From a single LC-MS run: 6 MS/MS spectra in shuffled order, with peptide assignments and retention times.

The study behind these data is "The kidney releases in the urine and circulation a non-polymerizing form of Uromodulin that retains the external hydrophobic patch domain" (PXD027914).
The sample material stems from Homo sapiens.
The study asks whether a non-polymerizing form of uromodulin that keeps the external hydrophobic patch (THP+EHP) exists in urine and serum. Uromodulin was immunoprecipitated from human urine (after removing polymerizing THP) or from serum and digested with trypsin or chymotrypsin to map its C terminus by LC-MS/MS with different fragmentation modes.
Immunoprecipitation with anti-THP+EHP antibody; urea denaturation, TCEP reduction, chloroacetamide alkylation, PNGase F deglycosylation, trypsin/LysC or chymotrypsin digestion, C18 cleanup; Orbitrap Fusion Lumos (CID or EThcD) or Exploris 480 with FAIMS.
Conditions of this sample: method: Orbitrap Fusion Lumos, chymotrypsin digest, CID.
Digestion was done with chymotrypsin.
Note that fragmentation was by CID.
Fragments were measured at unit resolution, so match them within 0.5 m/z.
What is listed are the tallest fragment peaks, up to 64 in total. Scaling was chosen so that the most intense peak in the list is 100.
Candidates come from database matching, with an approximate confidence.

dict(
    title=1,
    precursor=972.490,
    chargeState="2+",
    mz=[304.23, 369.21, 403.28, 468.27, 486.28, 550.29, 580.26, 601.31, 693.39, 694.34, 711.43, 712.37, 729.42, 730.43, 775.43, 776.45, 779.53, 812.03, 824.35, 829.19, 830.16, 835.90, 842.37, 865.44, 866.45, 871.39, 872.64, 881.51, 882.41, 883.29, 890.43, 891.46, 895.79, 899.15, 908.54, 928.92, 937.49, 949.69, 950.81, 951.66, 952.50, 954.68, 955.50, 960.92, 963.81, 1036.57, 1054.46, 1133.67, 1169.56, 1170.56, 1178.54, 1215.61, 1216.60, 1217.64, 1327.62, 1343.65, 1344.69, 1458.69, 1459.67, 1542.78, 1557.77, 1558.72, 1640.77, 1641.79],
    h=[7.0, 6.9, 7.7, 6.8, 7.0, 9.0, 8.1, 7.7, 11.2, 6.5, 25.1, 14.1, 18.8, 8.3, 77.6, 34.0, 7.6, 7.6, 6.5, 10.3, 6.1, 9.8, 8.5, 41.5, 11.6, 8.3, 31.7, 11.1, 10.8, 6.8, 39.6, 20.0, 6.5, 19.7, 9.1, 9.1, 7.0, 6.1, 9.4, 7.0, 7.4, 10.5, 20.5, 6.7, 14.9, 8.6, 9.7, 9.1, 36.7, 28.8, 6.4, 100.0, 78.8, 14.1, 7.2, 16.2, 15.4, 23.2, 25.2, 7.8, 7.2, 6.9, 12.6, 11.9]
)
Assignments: y2 +RE (304.23); y3 +V (403.28); y4 +F (550.29); y6 +PQ (775.43); y7 +D (890.43); y10 +PDL (1215.61); y11 +Q (1343.65); y12 +D (1458.69); y13 +V (1557.77); y13 2+ (779.53); y14 2+ +V (829.19); y15 2+ +S (872.64); y16 2+ +I (928.92); b5 (486.28); b6 +D (601.31); b7 +Q (729.42); b10 +PDL (1054.46); b11 +D (1169.56); b15 (1640.77); b16 2+ +R (899.15); b4-H2O (369.21); b5-H2O (468.27); b7-H2O (711.43); b10-H2O (1036.57); parent-H2O 2+ (963.81); b7 iso1 (730.43); y6 iso1 (776.45); y7 iso1 (891.46); b11 iso1 (1170.56); y10 iso1 (1216.60); y11 iso1 (1344.69); y12 iso1 (1459.67); y13 iso1 (1558.72); b15 iso1 (1641.79)
Likeliest peptide: SISVVDQPDLDPQFVRE
Confidence in the match: 0.99
Other candidates: -
Retention time: 96.5 min

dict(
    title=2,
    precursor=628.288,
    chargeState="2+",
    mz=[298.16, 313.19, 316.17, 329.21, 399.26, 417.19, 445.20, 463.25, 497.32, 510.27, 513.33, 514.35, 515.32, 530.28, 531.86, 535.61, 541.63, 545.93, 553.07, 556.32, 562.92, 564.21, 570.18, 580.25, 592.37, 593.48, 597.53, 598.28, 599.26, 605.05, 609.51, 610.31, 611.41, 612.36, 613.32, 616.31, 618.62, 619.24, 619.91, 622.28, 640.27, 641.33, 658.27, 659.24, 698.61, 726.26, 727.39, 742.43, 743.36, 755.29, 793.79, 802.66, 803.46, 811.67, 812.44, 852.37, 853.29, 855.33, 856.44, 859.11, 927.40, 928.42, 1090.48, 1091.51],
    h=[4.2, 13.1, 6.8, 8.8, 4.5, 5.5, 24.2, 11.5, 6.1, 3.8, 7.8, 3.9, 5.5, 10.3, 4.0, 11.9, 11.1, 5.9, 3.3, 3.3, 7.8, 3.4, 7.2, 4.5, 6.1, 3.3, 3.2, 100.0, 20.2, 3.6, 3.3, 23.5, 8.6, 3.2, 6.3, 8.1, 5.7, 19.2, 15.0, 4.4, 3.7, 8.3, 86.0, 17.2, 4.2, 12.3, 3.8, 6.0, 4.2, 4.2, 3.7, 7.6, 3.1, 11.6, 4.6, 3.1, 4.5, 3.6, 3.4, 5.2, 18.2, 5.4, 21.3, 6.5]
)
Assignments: y2 +YF (329.21); y5 +PGD (598.28); y6 +Q (726.26); b4 (399.26); b5 +M (530.28); b6 +Q (658.27); b7 +P (755.29); b8 +G (812.44); b9 +D (927.40); b10 +Y (1090.48); y5-H2O (580.25); b6-H2O (640.27); b6-NH3 (641.33); parent-H2O 2+ (619.24); y5 iso1 (599.26); b6 iso1 (659.24); b9 iso1 (928.42); b10 iso1 (1091.51)
Likeliest peptide: ILGDMQPGDYF
Confidence in the match: 0.99
Other candidates: -
Retention time: 119.0 min

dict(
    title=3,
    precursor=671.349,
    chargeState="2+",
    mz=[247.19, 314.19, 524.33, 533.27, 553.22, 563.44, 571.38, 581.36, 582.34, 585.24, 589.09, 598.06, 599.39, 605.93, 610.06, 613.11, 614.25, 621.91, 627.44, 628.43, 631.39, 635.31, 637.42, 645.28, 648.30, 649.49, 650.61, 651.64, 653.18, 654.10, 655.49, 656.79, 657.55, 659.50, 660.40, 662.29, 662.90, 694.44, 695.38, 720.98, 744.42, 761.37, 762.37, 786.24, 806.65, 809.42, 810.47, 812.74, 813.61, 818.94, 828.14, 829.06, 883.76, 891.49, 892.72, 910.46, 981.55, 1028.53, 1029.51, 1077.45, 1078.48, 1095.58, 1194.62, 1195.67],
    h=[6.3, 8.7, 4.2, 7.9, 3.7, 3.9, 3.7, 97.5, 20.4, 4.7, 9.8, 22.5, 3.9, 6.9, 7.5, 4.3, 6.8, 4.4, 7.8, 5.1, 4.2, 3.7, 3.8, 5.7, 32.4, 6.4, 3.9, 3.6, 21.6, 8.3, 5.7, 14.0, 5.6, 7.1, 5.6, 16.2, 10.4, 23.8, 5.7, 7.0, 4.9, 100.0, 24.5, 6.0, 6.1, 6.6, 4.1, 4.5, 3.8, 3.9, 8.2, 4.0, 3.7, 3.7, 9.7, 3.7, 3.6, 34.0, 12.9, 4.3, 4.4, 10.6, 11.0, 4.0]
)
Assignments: y2 +VE (247.19); y5 +TAN (533.27); y6 +D (648.30); y7 +L (761.37); y10 +PGI (1028.53); b3 +ALE (314.19); b6 +PGI (581.36); b7 +L (694.44); b8 +D (809.42); b9 +T (910.46); b10 +A (981.55); b11 +N (1095.58); b12 +V (1194.62); y7-NH3 (744.42); b11-NH3 (1078.48); parent-H2O 2+ (662.29); b6 iso1 (582.34); y6 iso1 (649.49); b7 iso1 (695.38); y7 iso1 (762.37); b8 iso1 (810.47); y10 iso1 (1029.51); b12 iso1 (1195.67)
Likeliest peptide: ALEPGILDTANVE
Confidence in the match: 0.99
Other candidates: -
Retention time: 94.0 min

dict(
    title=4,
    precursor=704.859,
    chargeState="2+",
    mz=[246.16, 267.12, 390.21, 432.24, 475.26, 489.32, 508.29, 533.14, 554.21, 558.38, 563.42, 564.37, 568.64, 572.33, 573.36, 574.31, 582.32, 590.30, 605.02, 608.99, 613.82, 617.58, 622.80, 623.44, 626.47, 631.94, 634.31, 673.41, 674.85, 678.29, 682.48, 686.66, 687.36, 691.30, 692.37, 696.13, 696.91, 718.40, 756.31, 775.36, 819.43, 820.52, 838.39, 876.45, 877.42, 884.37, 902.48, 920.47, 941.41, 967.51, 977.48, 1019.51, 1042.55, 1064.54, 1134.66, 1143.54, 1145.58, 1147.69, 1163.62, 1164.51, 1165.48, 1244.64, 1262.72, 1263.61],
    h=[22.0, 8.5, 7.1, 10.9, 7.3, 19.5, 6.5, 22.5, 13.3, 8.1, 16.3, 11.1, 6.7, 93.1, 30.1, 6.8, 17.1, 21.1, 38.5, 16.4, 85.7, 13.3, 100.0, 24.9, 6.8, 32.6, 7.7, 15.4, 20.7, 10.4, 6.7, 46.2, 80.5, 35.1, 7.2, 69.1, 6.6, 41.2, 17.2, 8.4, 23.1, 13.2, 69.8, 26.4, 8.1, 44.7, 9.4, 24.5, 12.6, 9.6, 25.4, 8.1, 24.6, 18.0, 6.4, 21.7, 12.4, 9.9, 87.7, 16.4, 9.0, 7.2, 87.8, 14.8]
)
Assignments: y2 +VQ (246.16); y4 +SV (432.24); y6 +TT (634.31); y7 +G (691.30); y8 +Q (819.43); y9 +T (920.47); y10 +V (1019.51); y11 +K (1147.69); b3 +TC[Carbamidomethyl]K (390.21); b4 +V (489.32); b5 +T (590.30); b6 +Q (718.40); b7 +G (775.36); b8 +T (876.45); b9 +T (977.48); b10 +S (1064.54); b11 +V (1163.62); b11 2+ (582.32); b12 +V (1262.72); b12 2+ (631.94); y7-H2O (673.41); y9-H2O (902.48); b5-H2O (572.33); b11-H2O (1145.58); b12-H2O (1244.64); parent-H2O 2+ (696.13); b5-H2O iso1 (573.36); y7 iso1 (692.37); y8 iso1 (820.52); b8 iso1 (877.42); b11 iso1 (1164.51); b12 iso1 (1263.61)
Likeliest peptide: TC[Carbamidomethyl]KVTQGTTSVVQ
Confidence in the match: 0.99
Other candidates: -
Retention time: 21.8 min

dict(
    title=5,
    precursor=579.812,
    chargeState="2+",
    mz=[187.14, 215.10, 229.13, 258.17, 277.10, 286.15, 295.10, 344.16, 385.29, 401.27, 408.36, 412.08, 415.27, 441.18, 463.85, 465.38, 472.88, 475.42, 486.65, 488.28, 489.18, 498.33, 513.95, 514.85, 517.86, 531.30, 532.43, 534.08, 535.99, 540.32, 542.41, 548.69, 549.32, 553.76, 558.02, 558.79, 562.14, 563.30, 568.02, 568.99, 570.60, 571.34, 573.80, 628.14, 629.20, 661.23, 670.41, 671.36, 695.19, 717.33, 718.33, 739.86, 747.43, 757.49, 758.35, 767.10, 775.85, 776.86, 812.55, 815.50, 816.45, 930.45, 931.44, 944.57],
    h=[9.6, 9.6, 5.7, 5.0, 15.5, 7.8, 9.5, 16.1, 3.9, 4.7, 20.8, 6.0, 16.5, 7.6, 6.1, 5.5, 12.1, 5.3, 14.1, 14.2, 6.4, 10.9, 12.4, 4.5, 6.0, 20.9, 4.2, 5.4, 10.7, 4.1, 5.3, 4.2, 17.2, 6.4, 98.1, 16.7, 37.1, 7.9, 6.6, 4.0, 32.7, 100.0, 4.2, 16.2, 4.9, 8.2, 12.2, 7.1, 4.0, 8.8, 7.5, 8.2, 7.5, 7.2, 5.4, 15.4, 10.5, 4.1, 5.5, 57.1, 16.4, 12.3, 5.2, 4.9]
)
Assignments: y2 +PL (229.13); y3 +R (385.29); y4 +L (498.33); y7 +PGY (815.50); y7 2+ (408.36); y8 +E (944.57); y8 2+ (472.88); b2 +DV (215.10); b3 +E (344.16); b4 +P (441.18); b6 +GY (661.23); b8 +LR (930.45); a2 (187.14); parent-H2O 2+ (570.60); y7 iso1 (816.45); b8 iso1 (931.44)
Likeliest peptide: DVEPGYLRPL
Confidence in the match: 0.99
Other candidates: -
Retention time: 73.3 min

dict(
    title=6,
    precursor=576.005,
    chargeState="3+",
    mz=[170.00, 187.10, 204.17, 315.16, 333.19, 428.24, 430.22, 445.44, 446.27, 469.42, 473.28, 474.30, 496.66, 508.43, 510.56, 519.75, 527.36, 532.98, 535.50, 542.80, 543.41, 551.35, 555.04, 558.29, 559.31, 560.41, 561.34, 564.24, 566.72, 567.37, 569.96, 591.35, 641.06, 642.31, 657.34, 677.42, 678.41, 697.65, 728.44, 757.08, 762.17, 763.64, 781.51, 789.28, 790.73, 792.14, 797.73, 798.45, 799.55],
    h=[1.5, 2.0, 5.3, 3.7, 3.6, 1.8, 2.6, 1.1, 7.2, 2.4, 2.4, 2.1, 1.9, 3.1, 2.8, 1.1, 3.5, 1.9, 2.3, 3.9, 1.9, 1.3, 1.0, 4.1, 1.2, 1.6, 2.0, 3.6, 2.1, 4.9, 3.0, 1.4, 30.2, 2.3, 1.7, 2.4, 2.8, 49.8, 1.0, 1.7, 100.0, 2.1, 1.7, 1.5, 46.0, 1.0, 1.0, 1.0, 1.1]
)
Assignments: y2 +GQ (204.17); y3 +E (333.19); y4 +L (446.27); y8 2+ (473.28); b8 2+ (469.42); b11 2+ +FPV (641.06); b12 2+ +L (697.65); b13 2+ +E (762.17); b14 2+ +G (790.73); y3-H2O (315.16)
Likeliest peptide: ILRIEVGRFPVLEGQ
Confidence in the match: 0.99
Other candidates: -
Retention time: 106.0 min